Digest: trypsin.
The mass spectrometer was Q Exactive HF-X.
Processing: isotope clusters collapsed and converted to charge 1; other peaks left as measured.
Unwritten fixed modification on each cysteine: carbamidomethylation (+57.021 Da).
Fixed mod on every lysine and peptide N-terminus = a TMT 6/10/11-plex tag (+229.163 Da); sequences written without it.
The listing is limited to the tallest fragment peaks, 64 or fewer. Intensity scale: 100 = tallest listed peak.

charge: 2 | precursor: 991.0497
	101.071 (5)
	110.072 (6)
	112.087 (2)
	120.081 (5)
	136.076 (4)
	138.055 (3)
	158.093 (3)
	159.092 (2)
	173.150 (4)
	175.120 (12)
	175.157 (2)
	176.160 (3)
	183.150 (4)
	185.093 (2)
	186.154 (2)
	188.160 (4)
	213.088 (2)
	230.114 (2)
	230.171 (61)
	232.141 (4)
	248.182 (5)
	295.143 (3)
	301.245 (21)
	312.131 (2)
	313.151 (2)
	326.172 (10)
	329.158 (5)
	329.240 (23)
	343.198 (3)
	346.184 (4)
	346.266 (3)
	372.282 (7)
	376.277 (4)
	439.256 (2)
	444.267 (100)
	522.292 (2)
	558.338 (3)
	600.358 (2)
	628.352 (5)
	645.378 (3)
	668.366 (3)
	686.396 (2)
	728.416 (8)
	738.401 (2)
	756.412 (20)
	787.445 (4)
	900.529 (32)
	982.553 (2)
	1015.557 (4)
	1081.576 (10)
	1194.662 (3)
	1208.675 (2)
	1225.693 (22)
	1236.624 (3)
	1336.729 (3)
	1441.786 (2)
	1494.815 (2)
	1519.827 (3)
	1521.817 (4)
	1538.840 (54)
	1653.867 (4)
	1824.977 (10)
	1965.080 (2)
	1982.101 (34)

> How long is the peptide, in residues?
16 residues in total.

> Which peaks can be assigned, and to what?
175.120 y1, 232.141 y2, 346.184 y3, 558.338 y5, 686.396 y6, 787.445 y7, 900.529 y8, 1015.557 y9, 1225.693 y11, 329.240 b1, 444.267 b2, 628.352 b4, 756.412 b5, 1081.576 b8, 1194.662 b9, 158.093 y1-NH3, 329.158 y3-NH3, 1208.675 y11-NH3, 1336.729 y12-NH3, 738.401 b5-H2O, 1519.827 b12-NH3, 301.245 a1, 600.358 a4, 728.416 a5, 185.093 int PS, 213.088 int DP, 230.114 int TQ, 295.143 int PSQ-H2O, 313.151 int PSQ, 326.172 int PID, 343.198 int LTQ, 439.256 int PIDL, 668.366 int PIDLTQ, 101.071 immonium Q, 112.087 immonium R-NH3, 230.171 intact tag

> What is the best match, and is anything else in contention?
VDPSQPIDLTQLVNGR, 0.99

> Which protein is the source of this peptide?
Large ribosomal subunit protein uL15m (MRPL15, Q9P015), residues 110 to 125.

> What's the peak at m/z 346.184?
At m/z 346.184 the ion is y3, which denotes the last 3 residues (NGR), charge 1+.

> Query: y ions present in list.
y1, y2, y3, y5, y6, y7, y8, y9 and y11.